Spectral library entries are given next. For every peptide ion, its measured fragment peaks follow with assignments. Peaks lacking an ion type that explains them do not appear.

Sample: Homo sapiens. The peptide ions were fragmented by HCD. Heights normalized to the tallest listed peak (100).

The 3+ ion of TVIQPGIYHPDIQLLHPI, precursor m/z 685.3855
mz 101.071 intensity 7 immonium Q
mz 110.072 intensity 45 immonium H
mz 127.087 intensity 2 int(PG-28)
mz 136.076 intensity 3 immonium Y
mz 155.082 intensity 3 int(PG)
mz 173.129 intensity 100 a2
mz 185.165 intensity 4 int(VI-28)
mz 201.124 intensity 65 b2
mz 213.087 intensity 2 int(PD)
mz 213.160 intensity 3 int(VI)
mz 214.155 intensity 2 int(IQ-28)
mz 223.156 intensity 2 int(LH-28)
mz 229.155 intensity 52 y2
mz 235.119 intensity 4 int(HP)
mz 242.150 intensity 29 int(IQ)
mz 251.150 intensity 2 int(LH)
mz 268.166 intensity 6 int(PGI)
mz 273.135 intensity 1 int(YH-28)
mz 296.197 intensity 2 b3-18
mz 301.130 intensity 5 int(YH)
mz 314.208 intensity 12 b3
mz 326.172 intensity 3 int(PDI)
mz 348.204 intensity 6 y3-18
mz 366.214 intensity 14 y3
mz 431.229 intensity 4 int(PGIY)
mz 442.266 intensity 3 b4
mz 479.299 intensity 1 y4
mz 567.315 intensity 2 int(PDIQL)
mz 568.288 intensity 18 int(PGIYH)
mz 592.382 intensity 2 y5
mz 680.400 intensity 3 int(PDIQLL)
mz 720.445 intensity 1 y6
mz 806.948 intensity 12 y14(2+)
mz 833.526 intensity 3 y7
mz 862.466 intensity 3 y15-17(2+)
mz 1045.606 intensity 20 y9
mz 1182.665 intensity 4 y10
mz 1345.727 intensity 2 y11
Confidence: 99%

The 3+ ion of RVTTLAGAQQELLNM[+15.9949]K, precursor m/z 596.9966
mz 129.067 intensity 11 int(AG)
mz 129.103 intensity 11 y1-18
mz 130.087 intensity 5 y1-17
mz 147.113 intensity 7 y1
mz 157.134 intensity 8 int(LA-28)
mz 185.129 intensity 7 int(LA)
mz 187.145 intensity 4 int(TL-28)
mz 197.130 intensity 2 int(TL-18)
mz 200.104 intensity 8 int(AQ)
mz 215.141 intensity 2 int(TL)
mz 228.136 intensity 2 int(LN)
mz 230.151 intensity 8 y2-64
mz 240.099 intensity 18 int(QE-18)
mz 242.151 intensity 5 int(LAG)
mz 257.127 intensity 12 int(QQ)
mz 258.110 intensity 5 int(QE)
mz 262.087 intensity 5 int(NM[+15.9949])
mz 294.150 intensity 15 y2
mz 341.219 intensity 6 int(LLN)
mz 344.195 intensity 23 y3-64
mz 350.213 intensity 2 b7(2+)
mz 357.227 intensity 2 b3
mz 391.168 intensity 14 y3-17
mz 408.193 intensity 35 y3
mz 440.260 intensity 10 b4-18
mz 457.280 intensity 18 y4-64
mz 458.277 intensity 14 b4
mz 504.251 intensity 2 y4-17
mz 521.277 intensity 23 y4
mz 543.363 intensity 11 a5
mz 553.348 intensity 5 b5-18
mz 570.365 intensity 16 y5-64
mz 571.362 intensity 39 b5
mz 578.316 intensity 2 b11(2+)
mz 614.402 intensity 15 a6
mz 634.363 intensity 16 y5
mz 642.398 intensity 40 b6
mz 671.422 intensity 8 a7
mz 681.401 intensity 9 b7-18
mz 682.395 intensity 6 b7-17
mz 699.418 intensity 100 b7
mz 742.462 intensity 24 a8
mz 745.389 intensity 6 y6-18
mz 763.407 intensity 11 y6
mz 770.457 intensity 39 b8
mz 827.469 intensity 6 y7-64
mz 870.517 intensity 5 a9
mz 871.515 intensity 5 a9 13C
mz 874.441 intensity 8 y7-17
mz 891.464 intensity 5 y7
mz 898.517 intensity 17 b9
mz 1002.502 intensity 4 y8-17
mz 1155.625 intensity 5 b11
Confidence: 99%

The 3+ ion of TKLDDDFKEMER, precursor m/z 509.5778
mz 120.081 intensity 21 immonium F
mz 158.092 intensity 4 y1-17
mz 175.119 intensity 34 y1
mz 201.124 intensity 6 int(LD-28)
mz 212.140 intensity 7 b2-18
mz 213.123 intensity 2 b2-17
mz 229.119 intensity 10 int(LD)
mz 230.150 intensity 15 b2
mz 231.061 intensity 7 int(DD)
mz 276.171 intensity 9 int(FK)
mz 287.136 intensity 4 y2-17
mz 304.161 intensity 7 y2
mz 325.223 intensity 7 b3-18
mz 338.161 intensity 5 y5-17(2+)
mz 343.234 intensity 6 b3
mz 344.147 intensity 6 int(LDD)
mz 346.088 intensity 13 int(DDD)
mz 346.674 intensity 17 y5(2+)
mz 405.212 intensity 4 int(FKE)
mz 420.208 intensity 34 y6(2+)
mz 435.202 intensity 43 y3
mz 458.261 intensity 4 b4
mz 459.172 intensity 11 int(LDDD)
mz 477.722 intensity 11 y7(2+)
mz 493.160 intensity 2 int(DDDF)
mz 526.230 intensity 2 y8-18(2+)
mz 535.236 intensity 22 y8(2+)
mz 546.235 intensity 21 y4-18
mz 564.245 intensity 100 y4
mz 573.291 intensity 2 b5
mz 584.239 intensity 4 y9-17(2+)
mz 592.748 intensity 24 y9(2+)
mz 640.285 intensity 5 y10-18(2+)
mz 649.292 intensity 36 y10(2+)
mz 670.306 intensity 2 b6-18
mz 688.317 intensity 8 b6
mz 692.340 intensity 37 y5
mz 839.409 intensity 18 y6
mz 954.435 intensity 8 y7
mz 1069.465 intensity 9 y8
mz 1184.481 intensity 4 y9
Confidence: 98%

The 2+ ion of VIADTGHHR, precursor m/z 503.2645
mz 110.072 intensity 6 immonium H
mz 158.093 intensity 1 y1-17
mz 175.119 intensity 21 y1
mz 185.165 intensity 100 a2
mz 187.072 intensity 2 int(AD)
mz 213.160 intensity 37 b2
mz 295.151 intensity 2 y2-17
mz 312.177 intensity 12 y2
mz 449.235 intensity 2 y3
mz 506.260 intensity 12 y4
mz 607.306 intensity 37 y5
mz 722.334 intensity 20 y6
mz 775.364 intensity 5 y7-18
mz 793.371 intensity 92 y7
mz 906.457 intensity 3 y8
Confidence: 99%

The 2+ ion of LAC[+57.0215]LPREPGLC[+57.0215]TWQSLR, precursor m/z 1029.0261
mz 157.134 intensity 8 a2
mz 158.093 intensity 12 y1-17
mz 159.092 intensity 24 immonium W
mz 171.113 intensity 7 int(GL)
mz 173.129 intensity 8 int(SL-28)
mz 175.119 intensity 74 y1
mz 185.128 intensity 11 b2
mz 201.123 intensity 8 int(SL)
mz 216.098 intensity 7 int(QS)
mz 232.075 intensity 10 int(AC[+57.0215])
mz 246.127 intensity 15 int(C[+57.0215]L-28)
mz 262.086 intensity 10 int(C[+57.0215]T)
mz 274.122 intensity 13 int(C[+57.0215]L)
mz 288.202 intensity 6 y2
mz 345.159 intensity 81 b3
mz 358.209 intensity 7 y3-17
mz 375.235 intensity 6 y3
mz 458.241 intensity 8 b4
mz 503.292 intensity 8 y4
mz 689.376 intensity 10 y5
mz 711.397 intensity 16 b6
mz 743.366 intensity 7 y12-17(2+)
mz 791.894 intensity 15 y13-17(2+)
mz 800.411 intensity 27 y13(2+)
mz 812.444 intensity 23 a7
mz 840.440 intensity 35 b7
mz 856.947 intensity 12 y14(2+)
mz 928.455 intensity 7 y15-17(2+)
mz 936.972 intensity 7 y15(2+)
mz 937.468 intensity 10 y15(2+) 13C
mz 950.455 intensity 11 y7
mz 972.471 intensity 7 y16(2+)
mz 994.518 intensity 8 b9
mz 1020.024 intensity 26 p-18(2+)
mz 1020.517 intensity 58 p-17(2+)
mz 1107.608 intensity 12 b10
mz 1120.559 intensity 7 y9
mz 1217.611 intensity 100 y10
mz 1267.627 intensity 11 b11
mz 1328.649 intensity 8 y11-18
mz 1340.681 intensity 8 a12
mz 1346.648 intensity 28 y11
mz 1368.671 intensity 17 b12
mz 1485.722 intensity 7 y12-17
mz 1526.763 intensity 12 a13
mz 1554.744 intensity 14 b13
mz 1582.784 intensity 85 y13-17
mz 1682.818 intensity 9 b14
mz 1695.858 intensity 8 y14-17
mz 1769.838 intensity 7 b15
mz 1854.920 intensity 20 y15-18
mz 1882.935 intensity 12 b16
Confidence: 99%